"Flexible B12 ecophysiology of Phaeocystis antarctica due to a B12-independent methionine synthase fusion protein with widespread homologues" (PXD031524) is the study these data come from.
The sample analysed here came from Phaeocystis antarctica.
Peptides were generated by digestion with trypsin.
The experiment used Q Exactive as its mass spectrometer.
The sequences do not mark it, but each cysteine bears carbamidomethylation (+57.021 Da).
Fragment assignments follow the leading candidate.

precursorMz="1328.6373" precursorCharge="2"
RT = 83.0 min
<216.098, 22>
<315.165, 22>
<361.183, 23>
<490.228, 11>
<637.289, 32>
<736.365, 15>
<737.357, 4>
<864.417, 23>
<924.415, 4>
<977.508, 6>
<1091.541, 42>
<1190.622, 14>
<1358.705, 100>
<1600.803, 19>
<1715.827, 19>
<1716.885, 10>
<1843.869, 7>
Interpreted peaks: 216.098 (b2), 315.165 (b3), 361.183 (y3), 490.228 (y4), 637.289 (y5), 736.365 (y6), 864.417 (y7), 924.415 (b8-17), 977.508 (y8), 1091.541 (y9), 1190.622 (y10), 1358.705 (y12), 1600.803 (y14), 1715.827 (y15), 1843.869 (y16)
First choice: SQVFSTYQDNQPAVNIQVFEGER (99%)
PTMs: none | Mass error: +1.3 ppm | Explained intensity: 96% | Bonds covered: 14 of 22 | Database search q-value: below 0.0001 | From protein: Uncharacterized protein (PANT1444_LOCUS8548, A0A7S0EII7) | Species: Phaeocystis antarctica | Order not shown by the fragments: S1-Q2, F4-Y7, N10-Q11, P12-A13, G21-R23